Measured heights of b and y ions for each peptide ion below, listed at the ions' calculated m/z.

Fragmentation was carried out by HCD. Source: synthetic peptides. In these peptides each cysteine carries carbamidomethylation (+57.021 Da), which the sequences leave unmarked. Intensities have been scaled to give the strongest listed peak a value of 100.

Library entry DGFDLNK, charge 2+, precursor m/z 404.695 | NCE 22
Peak: 489.267 / 100 (y4)
Peak: 636.335 / 43 (y5)
Peak: 173.056 / 30 (b2)
Peak: 318.671 / 26 (y5^2+)
Peak: 374.240 / 25 (y3)
Peak: 261.156 / 19 (y2)
Peak: 320.124 / 11 (b3)
Peak: 147.113 / 10 (y1)
Peak: 693.357 / 10 (y6)
Peak: 435.151 / 8 (b4)
Peak: 347.182 / 7 (y6^2+)
Peak: 548.235 / 2 (b5)

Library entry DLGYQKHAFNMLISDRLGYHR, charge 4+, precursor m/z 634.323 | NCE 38
Peak: 175.119 / 100 (y1)
Peak: 915.465 / 67 (y15^2+)
Peak: 846.936 / 59 (y14^2+)
Peak: 811.417 / 47 (y13^2+)
Peak: 492.258 / 42 (y12^3+)
Peak: 229.118 / 40 (b2)
Peak: 769.392 / 40 (y19^3+)
Peak: 558.799 / 38 (y9^2+)
Peak: 401.228 / 37 (y6^2+)
Peak: 615.341 / 35 (y10^2+)
Peak: 737.883 / 31 (y12^2+)
Peak: 680.861 / 24 (y11^2+)
Peak: 916.475 / 24 (y7)
Peak: 645.347 / 22 (y5)
Peak: 502.257 / 19 (y8^2+)
Peak: 610.646 / 19 (y15^3+)
Peak: 286.140 / 16 (b3)
Peak: 979.513 / 13 (y16^2+)
Peak: 532.263 / 11 (y4)
Peak: 421.711 / 10 (b7^2+)
Peak: 475.241 / 10 (y3)
Peak: 801.448 / 9 (y6)
Peak: 312.178 / 6 (y2)
Peak: 653.344 / 6 (y16^3+)
Peak: 457.230 / 5 (b8^2+)
Peak: 750.385 / 4 (y18^3+)
Peak: 458.741 / 3 (y7^2+)
Peak: 696.030 / 3 (y17^3+)
Peak: 323.177 / 2 (y5^2+)

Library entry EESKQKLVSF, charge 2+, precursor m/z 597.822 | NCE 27
Peak: 253.118 / 100 (y2)
Peak: 942.525 / 50 (b8)
Peak: 166.086 / 38 (y1)
Peak: 468.779 / 30 (y8^2+)
Peak: 515.282 / 17 (b9^2+)
Peak: 936.551 / 16 (y8)
Peak: 471.766 / 13 (b8^2+)
Peak: 843.457 / 13 (b7)
Peak: 259.092 / 11 (b2)
Peak: 721.424 / 10 (y6)
Peak: 352.187 / 9 (y3)
Peak: 730.373 / 8 (b6)
Peak: 593.366 / 7 (y5)
Peak: 422.232 / 6 (b7^2+)
Peak: 533.301 / 5 (y9^2+)
Peak: 849.519 / 5 (y7)
Peak: 602.278 / 4 (b5)
Peak: 346.124 / 3 (b3)
Peak: 425.263 / 2 (y7^2+)

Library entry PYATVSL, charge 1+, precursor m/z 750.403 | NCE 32
Peak: 332.160 / 100 (b3)
Peak: 261.123 / 92 (b2)
Peak: 433.208 / 71 (b4)
Peak: 219.134 / 16 (y2)
Peak: 532.277 / 15 (b5)
Peak: 619.309 / 8 (b6)
Peak: 318.202 / 3 (y3)

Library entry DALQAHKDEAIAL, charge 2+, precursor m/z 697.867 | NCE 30
Peak: 540.259 / 100 (b10^2+)
Peak: 596.801 / 55 (b11^2+)
Peak: 1079.512 / 50 (b10)
Peak: 203.139 / 46 (y2)
Peak: 187.071 / 32 (b2)
Peak: 632.320 / 29 (b12^2+)
Peak: 1192.596 / 29 (b11)
Peak: 300.155 / 28 (b3)
Peak: 132.102 / 20 (y1)
Peak: 504.741 / 14 (b9^2+)
Peak: 896.484 / 13 (y8)
Peak: 428.214 / 12 (b4)
Peak: 636.310 / 12 (b6)
Peak: 967.521 / 10 (y9)
Peak: 879.432 / 8 (b8)
Peak: 1008.474 / 8 (b9)
Peak: 440.220 / 6 (b8^2+)
Peak: 499.251 / 6 (b5)
Peak: 1095.579 / 5 (y10)
Peak: 1263.633 / 5 (b12)
Peak: 316.223 / 4 (y3)

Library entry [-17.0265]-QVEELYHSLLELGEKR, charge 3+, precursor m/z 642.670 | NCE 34
Peak: 489.278 / 100 (y4)
Peak: 602.362 / 76 (y5)
Peak: 731.405 / 69 (y6)
Peak: 591.336 / 62 (y10^2+)
Peak: 672.867 / 43 (y11^2+)
Peak: 1044.605 / 43 (y9)
Peak: 303.214 / 42 (y2)
Peak: 301.685 / 39 (y5^2+)
Peak: 844.489 / 37 (y7)
Peak: 340.150 / 34 (b3)
Peak: 469.193 / 34 (b4)
Peak: 211.108 / 30 (b2)
Peak: 729.409 / 28 (y12^2+)
Peak: 175.119 / 24 (y1)
Peak: 1082.515 / 24 (b9)
Peak: 793.930 / 23 (y13^2+)
Peak: 969.431 / 22 (b8)
Peak: 858.452 / 17 (y14^2+)
Peak: 957.573 / 16 (y8)
Peak: 1324.642 / 16 (b11)
Peak: 1195.599 / 15 (b10)
Peak: 245.143 / 11 (y4^2+)
Peak: 422.748 / 10 (y7^2+)
Peak: 882.399 / 10 (b7)
Peak: 522.806 / 9 (y9^2+)
Peak: 366.206 / 8 (y6^2+)
Peak: 432.257 / 8 (y3)
Peak: 1181.664 / 8 (y10)
Peak: 582.277 / 5 (b5)
Peak: 152.111 / 2 (y2^2+)
Peak: 1344.727 / 2 (y11)

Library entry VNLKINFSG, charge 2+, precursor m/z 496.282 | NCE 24
Peak: 778.446 / 100 (y7)
Peak: 214.119 / 99 (b2)
Peak: 829.493 / 94 (b7)
Peak: 163.071 / 89 (y2)
Peak: 892.489 / 55 (y8)
Peak: 458.766 / 47 (b8^2+)
Peak: 665.362 / 42 (y6)
Peak: 682.425 / 41 (b6)
Peak: 415.250 / 35 (b7^2+)
Peak: 327.203 / 19 (b3)
Peak: 310.140 / 14 (y3)

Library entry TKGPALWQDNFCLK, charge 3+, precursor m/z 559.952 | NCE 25
Peak: 796.366 / 100 (y6)
Peak: 568.345 / 94 (b6)
Peak: 924.424 / 56 (y7)
Peak: 555.755 / 32 (y8^2+)
Peak: 377.716 / 28 (b7^2+)
Peak: 681.339 / 28 (y5)
Peak: 754.425 / 25 (b7)
Peak: 230.150 / 19 (b2)
Peak: 567.296 / 19 (y4)
Peak: 455.261 / 18 (b5)
Peak: 462.716 / 18 (y7^2+)
Peak: 724.853 / 16 (y12^2+)
Peak: 420.228 / 15 (y3)
Peak: 441.745 / 14 (b8^2+)
Peak: 147.113 / 13 (y1)
Peak: 1110.504 / 10 (y8)
Peak: 499.259 / 8 (b9^2+)
Peak: 260.197 / 7 (y2)
Peak: 766.372 / 5 (b13^2+)
Peak: 284.676 / 4 (b6^2+)
Peak: 612.298 / 4 (y9^2+)
Peak: 398.687 / 3 (y6^2+)
Peak: 696.342 / 3 (y11^2+)
Peak: 882.483 / 3 (b8)
Peak: 287.171 / 2 (b3)
Peak: 341.173 / 2 (y5^2+)
Peak: 629.814 / 2 (b11^2+)
Peak: 997.510 / 2 (b9)
Peak: 788.901 / 1 (y13^2+)

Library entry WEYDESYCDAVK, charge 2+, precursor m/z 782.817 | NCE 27
Peak: 1249.504 / 100 (y10)
Peak: 316.129 / 65 (b2)
Peak: 1086.441 / 42 (y9)
Peak: 842.371 / 39 (y7)
Peak: 971.414 / 24 (y8)
Peak: 755.339 / 21 (y6)
Peak: 1378.547 / 20 (y11)
Peak: 592.276 / 16 (y5)
Peak: 147.113 / 14 (y1)
Peak: 317.218 / 8 (y3)
Peak: 432.245 / 6 (y4)
Peak: 246.181 / 5 (y2)
Peak: 479.193 / 5 (b3)
Peak: 594.219 / 4 (b4)
Peak: 723.262 / 3 (b5)
Peak: 625.256 / 2 (y10^2+)

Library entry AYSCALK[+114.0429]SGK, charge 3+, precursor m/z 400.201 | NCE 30
Peak: 717.425 / 100 (y6)
Peak: 533.304 / 94 (y4)
Peak: 291.166 / 87 (y3)
Peak: 646.388 / 52 (y5)
Peak: 235.108 / 28 (b2)
Peak: 204.134 / 21 (y2)
Peak: 147.113 / 18 (y1)
Peak: 877.456 / 17 (y7)
Peak: 439.232 / 16 (y7^2+)
Peak: 964.488 / 12 (y8)
Peak: 482.170 / 7 (b4)
Peak: 553.208 / 5 (b5)
Peak: 322.140 / 4 (b3)
Peak: 482.748 / 4 (y8^2+)

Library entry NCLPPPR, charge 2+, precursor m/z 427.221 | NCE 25
Peak: 466.277 / 100 (y4)
Peak: 275.081 / 36 (b2)
Peak: 579.361 / 26 (y5)
Peak: 388.165 / 19 (b3)
Peak: 233.642 / 6 (y4^2+)
Peak: 369.224 / 6 (y3)
Peak: 175.119 / 2 (y1)
Peak: 272.172 / 2 (y2)